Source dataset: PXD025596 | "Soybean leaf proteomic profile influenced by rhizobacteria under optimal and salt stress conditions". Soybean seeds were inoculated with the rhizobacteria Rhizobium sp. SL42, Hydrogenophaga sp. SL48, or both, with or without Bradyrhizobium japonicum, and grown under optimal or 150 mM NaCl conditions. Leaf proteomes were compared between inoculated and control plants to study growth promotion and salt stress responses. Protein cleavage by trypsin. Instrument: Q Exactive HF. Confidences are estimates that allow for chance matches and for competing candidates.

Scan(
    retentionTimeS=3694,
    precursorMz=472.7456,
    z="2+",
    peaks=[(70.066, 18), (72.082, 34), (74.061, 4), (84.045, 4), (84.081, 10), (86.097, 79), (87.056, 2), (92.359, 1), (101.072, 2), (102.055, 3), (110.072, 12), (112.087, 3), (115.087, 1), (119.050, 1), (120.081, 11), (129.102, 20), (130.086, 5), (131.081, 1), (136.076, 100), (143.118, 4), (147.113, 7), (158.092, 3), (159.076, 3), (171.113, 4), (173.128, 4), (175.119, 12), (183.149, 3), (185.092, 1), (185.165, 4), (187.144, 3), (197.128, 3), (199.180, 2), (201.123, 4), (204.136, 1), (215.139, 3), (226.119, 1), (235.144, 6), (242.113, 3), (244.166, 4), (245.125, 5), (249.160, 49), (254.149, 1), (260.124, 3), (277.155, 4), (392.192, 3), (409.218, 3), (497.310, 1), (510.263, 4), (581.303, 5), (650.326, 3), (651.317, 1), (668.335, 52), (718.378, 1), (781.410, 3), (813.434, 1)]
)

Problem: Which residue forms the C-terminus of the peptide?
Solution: R, arginine.

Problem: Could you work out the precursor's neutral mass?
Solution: 943.477 Da = 2 × (m/z − 1.00728).

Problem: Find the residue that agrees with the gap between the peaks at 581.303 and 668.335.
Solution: Gap: 87.032 | Match: serine (S) | Residue mass: 87.032

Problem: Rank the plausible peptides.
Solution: YISATFSR
Conf.: 99%

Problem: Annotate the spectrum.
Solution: 175.119 [y1]; 409.218 [y3]; 510.263 [y4]; 581.303 [y5]; 668.335 [y6]; 277.155 [b2]; 158.092 [y1-NH3]; 245.125 [y2-NH3]; 392.192 [y3-NH3]; 650.326 [y6-H2O]; 249.160 [a2]; 131.081 [SA-CO internal]; 159.076 [SA internal]; 173.128 [IS-CO internal]; 201.123 [IS internal]; 242.113 [SAT-H2O internal]; 260.124 [SAT internal]; 74.061 [imm(T)]; 86.097 [imm(L/I)]; 112.087 [imm(R-NH3)]; 120.081 [imm(F)]; 136.076 [imm(Y)]

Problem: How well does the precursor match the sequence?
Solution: Calculated m/z: 472.7454; error: +0.3 ppm.

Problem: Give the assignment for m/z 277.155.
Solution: Peak at m/z 277.155, assigned b2: the first 2 residues (YI), charge 1+.

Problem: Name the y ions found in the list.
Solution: y1, y3, y4, y5 and y6.

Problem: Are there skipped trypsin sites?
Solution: No site was missed.